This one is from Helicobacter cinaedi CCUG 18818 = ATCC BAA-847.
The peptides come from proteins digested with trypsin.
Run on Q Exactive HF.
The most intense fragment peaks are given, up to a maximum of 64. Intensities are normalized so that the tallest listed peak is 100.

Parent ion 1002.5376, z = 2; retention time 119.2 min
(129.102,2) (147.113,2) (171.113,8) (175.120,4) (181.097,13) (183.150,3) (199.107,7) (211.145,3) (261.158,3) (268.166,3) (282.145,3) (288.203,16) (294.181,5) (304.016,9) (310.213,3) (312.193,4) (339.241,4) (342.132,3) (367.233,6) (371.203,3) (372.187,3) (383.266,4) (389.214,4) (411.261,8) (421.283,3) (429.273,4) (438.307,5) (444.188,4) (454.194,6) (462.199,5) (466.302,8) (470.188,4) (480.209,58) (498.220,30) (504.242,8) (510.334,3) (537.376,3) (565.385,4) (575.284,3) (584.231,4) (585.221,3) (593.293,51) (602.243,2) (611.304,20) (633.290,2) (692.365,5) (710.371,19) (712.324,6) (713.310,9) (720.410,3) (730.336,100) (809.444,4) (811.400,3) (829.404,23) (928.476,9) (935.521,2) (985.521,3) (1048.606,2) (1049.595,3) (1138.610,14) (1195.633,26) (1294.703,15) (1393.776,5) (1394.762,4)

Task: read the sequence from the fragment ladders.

The neutral mass calculated from the precursor m/z 1002.5376 and charge 2+ is 2003.061 Da.

In the y series, reading runs from the C-terminus and begins at water plus a proton (19.018):
y1 147.113: +128.095 = K
y2 261.158: +114.045 = N
y3 389.214: +128.056 = Q
y4 504.242: +115.028 = D
y5 633.290: +129.048 = E
y6 730.336: +97.046 = P
y7 829.404: +99.068 = V
y8 928.476: +99.072 = V
y10 1138.610: +210.134 = maybe L/I + P; order not shown
y11 1195.633: +57.023 = G
y12 1294.703: +99.070 = V
y13 1393.776: +99.073 = V
Taking the last y ion from MH+ leaves 610.29 = a gap of unknown composition

From the N-terminus, the b series, with one proton (1.007) as its origin:
b(n) 498.220: +497.213 = a gap of unknown composition
b(n) 611.304: +113.084 = L/I
b(n) 710.371: +99.067 = V
b(n) 809.444: +99.073 = V

Putting the steps together: [497.213 Da]LVVG[210.134 Da]VVPEDQNK. This is not a full sequence. L is written for L/I.

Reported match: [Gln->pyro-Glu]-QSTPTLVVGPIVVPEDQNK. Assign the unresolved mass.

[Gln->pyro-Glu]-QSTPT weighs 497.212, for the gap of 497.213.
PI weighs 210.137, for the gap of 210.134.
Calculated mass 2003.058 Da; observed 2003.061 Da.

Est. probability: 99%
Labelled peaks: 147.113 is y1, 261.158 is y2, 389.214 is y3, 504.242 is y4, 633.290 is y5, 730.336 is y6, 829.404 is y7, 928.476 is y8, 1138.610 is y10, 1195.633 is y11, 1294.703 is y12, 1393.776 is y13, 498.220 is b5, 611.304 is b6, 710.371 is b7, 809.444 is b8, 129.102 is y1-H2O, 371.203 is y3-H2O, 372.187 is y3-NH3, 712.324 is y6-H2O, 713.310 is y6-NH3, 811.400 is y7-H2O, 480.209 is b5-H2O, 593.293 is b6-H2O, 692.365 is b7-H2O, 171.113 is int(TP-CO), 181.097 is int(TP-H2O), 183.150 is int(PI-CO), 199.107 is int(TP), 211.145 is int(PI), 268.166 is int(GPI), 294.181 is int(PTL-H2O), 310.213 is int(PIV), 312.193 is int(PTL), 342.132 is int(PED), 367.233 is int(VGPI), 411.261 is int(PTLV), 470.188 is int(PEDQ), 584.231 is int(PEDQN)